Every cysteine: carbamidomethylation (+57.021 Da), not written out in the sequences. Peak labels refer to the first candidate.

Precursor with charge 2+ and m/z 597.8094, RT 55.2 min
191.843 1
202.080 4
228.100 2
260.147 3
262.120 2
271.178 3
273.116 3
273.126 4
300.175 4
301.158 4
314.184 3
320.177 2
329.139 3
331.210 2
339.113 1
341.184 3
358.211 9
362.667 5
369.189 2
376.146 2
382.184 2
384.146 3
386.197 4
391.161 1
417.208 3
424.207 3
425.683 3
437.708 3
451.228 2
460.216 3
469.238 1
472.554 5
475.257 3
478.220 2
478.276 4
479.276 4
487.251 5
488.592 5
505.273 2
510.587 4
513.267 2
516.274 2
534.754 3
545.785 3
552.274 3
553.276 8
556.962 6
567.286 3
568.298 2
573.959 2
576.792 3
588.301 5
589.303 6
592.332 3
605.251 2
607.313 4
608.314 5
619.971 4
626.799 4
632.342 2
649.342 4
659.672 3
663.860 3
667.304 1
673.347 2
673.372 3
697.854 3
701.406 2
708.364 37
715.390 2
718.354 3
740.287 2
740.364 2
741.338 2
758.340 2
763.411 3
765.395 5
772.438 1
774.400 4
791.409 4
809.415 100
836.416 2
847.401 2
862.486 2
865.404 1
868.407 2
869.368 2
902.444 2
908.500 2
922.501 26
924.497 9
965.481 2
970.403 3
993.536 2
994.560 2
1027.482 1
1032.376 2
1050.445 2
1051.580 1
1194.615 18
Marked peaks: 331.210 (y3), 478.276 (y4), 607.313 (y5), 708.364 (y6), 809.415 (y7), 922.501 (y8), 993.536 (y9), 202.080 (b3), 273.116 (b4), 386.197 (b5), 487.251 (b6), 588.301 (b7), 314.184 (y3-NH3), 791.409 (y7-H2O), 545.785 (y11-NH3++), 469.238 (b6-H2O), 589.303 (precursor-NH3++), 1194.615 (precursor)
What it could be: {"SGGAITTEFGVR": "firm, 99%"}
Molecular formula: C51H83N15O18
Monoisotopic mass: 1193.6041 Da
Precursor mass error: +0.2 ppm
Intensity explained: 49%
Backbone bonds with an ion: 7 of 11
From protein: Susd and RagB outer membrane lipoprotein (SAMN05444388_10227, A0A1M5IBB6)
Residues: 473-484
Measured neutral mass: 1193.604 Da
Specificity: one end was not made by the enzyme
Residues whose order the peaks leave open: S1-G3, G10-R12

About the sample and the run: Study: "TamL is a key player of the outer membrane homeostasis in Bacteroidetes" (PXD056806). The sample under study is from Flavobacterium johnsoniae. Experimental condition: medium: CYE medium. Enzyme used for proteolysis: trypsin. The mass spectrometer was timsTOF Pro.